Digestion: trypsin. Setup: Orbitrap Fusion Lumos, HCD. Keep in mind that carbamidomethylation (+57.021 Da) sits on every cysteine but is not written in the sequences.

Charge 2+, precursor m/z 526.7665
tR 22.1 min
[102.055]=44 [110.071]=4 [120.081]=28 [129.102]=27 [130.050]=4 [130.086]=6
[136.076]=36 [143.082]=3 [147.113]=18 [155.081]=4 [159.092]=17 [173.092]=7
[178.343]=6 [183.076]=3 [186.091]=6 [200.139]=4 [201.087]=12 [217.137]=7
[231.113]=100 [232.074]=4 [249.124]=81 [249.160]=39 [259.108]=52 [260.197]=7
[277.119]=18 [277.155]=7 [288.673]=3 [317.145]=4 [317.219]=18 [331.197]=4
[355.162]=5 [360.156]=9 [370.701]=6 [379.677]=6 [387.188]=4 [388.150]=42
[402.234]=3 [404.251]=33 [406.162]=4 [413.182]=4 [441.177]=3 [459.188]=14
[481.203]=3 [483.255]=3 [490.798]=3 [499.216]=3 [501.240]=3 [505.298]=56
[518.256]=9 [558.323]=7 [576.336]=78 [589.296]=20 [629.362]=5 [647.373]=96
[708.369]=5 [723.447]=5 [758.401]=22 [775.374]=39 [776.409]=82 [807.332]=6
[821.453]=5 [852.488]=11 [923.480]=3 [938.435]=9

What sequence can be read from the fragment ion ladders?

The uncharged mass of the precursor at m/z 526.7665 (2+) is 1051.518 Da.

y series | from C-terminus | start H2O + H+ (19.018):
y1 147.113: +128.095 = K
y2 260.197: +113.084 = L/I
y3 317.219: +57.022 = G
y4 404.251: +87.032 = S
y5 505.298: +101.047 = T
y6 576.336: +71.038 = A
y7 647.373: +71.037 = A
y8 776.409: +129.036 = E
y9 923.480: +147.071 = F
The whole peptide (MH+) lies 129.05 above the last y ion, matching E

b ladder from the N-terminus, baseline proton = 1.007:
b2 277.119: +276.112 = a gap, perhaps E + F
b3 406.162: +129.043 = E

The peptide assignment is EFEAATSGLK, for which the calculated mass is 1051.519 Da. Caveat: nothing in these steps tells L from I.

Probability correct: 99%
Ion assignments: a1 at 102.055; immonium F at 120.081; y1-H2O at 129.102; y1-NH3 at 130.086; int AA at 143.082; y1 at 147.113; int AT-H2O at 155.081; int AT at 173.092; int EA-H2O at 183.076; int EA at 201.087; a2 at 249.124; b2-H2O at 259.108; y2 at 260.197; b2 at 277.119; y6^2+ at 288.673; int ATSG at 317.145; y3 at 317.219; b3-H2O at 388.150; y4 at 404.251; b3 at 406.162; b4-H2O at 459.188; y5 at 505.298; p-NH3^2+ at 518.256; y6-H2O at 558.323; y6 at 576.336; y7-H2O at 629.362; y7 at 647.373; y8-H2O at 758.401; y8 at 776.409; y9 at 923.480